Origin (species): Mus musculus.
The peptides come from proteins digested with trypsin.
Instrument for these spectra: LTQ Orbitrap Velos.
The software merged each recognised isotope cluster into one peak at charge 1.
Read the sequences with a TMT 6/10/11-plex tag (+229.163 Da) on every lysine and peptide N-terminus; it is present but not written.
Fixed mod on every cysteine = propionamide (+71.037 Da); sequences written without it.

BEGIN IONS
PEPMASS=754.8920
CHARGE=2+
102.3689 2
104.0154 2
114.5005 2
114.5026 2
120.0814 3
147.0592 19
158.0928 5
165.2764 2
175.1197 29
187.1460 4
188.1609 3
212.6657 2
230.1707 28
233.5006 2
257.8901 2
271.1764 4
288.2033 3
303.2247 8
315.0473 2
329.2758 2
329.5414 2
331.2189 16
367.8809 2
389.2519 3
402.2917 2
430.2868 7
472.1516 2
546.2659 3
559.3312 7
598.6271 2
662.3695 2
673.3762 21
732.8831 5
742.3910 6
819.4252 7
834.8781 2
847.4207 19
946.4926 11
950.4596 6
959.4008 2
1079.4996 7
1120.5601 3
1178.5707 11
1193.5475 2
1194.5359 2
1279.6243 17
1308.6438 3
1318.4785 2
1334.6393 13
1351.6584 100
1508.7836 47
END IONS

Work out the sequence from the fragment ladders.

From precursor m/z 754.8920 and charge 2+, the neutral mass comes to 1507.769 Da.

y ladder from the C-terminus, baseline water + proton = 19.018:
y1 175.1197: +156.1019 = R
y2 288.2033: +113.0836 = L/I
y3 389.2519: +101.0486 = T
y5 662.3695: +273.1176 = possibly C(+71.04) + V, or S + W (order not shown)
y7 950.4596: +288.0901 = possibly C(+71.04) + N (order not shown)
y8 1079.4996: +129.0400 = E
y9 1178.5707: +99.0711 = V
Beyond the last y ion, up to the whole peptide (MH+): 330.21 = T with the terminal +229.16

From the N-terminus, the b series, with one proton (1.007) as its origin:
b1 331.2189: +330.2116 = T with the terminal +229.16
b2 430.2868: +99.0679 = V
b3 559.3312: +129.0444 = E
b4 673.3762: +114.0450 = N
b5 847.4207: +174.0445 = C(+71.04)
b6 946.4926: +99.0719 = V

Given the precursor mass, the b ion at 946.4926 and the y ion at 389.2519 break bonds that are 174.04 apart: C(+71.04)

Sequence matched: TVENCVCTLR (theoretical mass 1507.769 Da). The masses do not tell L from I, so that choice is not read from the ladders.

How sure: secure
Annotation:
| m/z | ion |
|---|---|
| 158.09 | y1-NH3 |
| 175.12 | y1 |
| 230.17 | whole tag |
| 271.18 | y2-NH3 |
| 288.20 | y2 |
| 303.22 | a1 |
| 331.22 | b1 |
| 389.25 | y3 |
| 402.29 | a2 |
| 430.29 | b2 |
| 559.33 | b3 |
| 662.37 | y5 |
| 673.38 | b4 |
| 819.43 | a5 |
| 847.42 | b5 |
| 946.49 | b6 |
| 950.46 | y7 |
| 1079.50 | y8 |
| 1178.57 | y9 |
| 1508.78 | prec |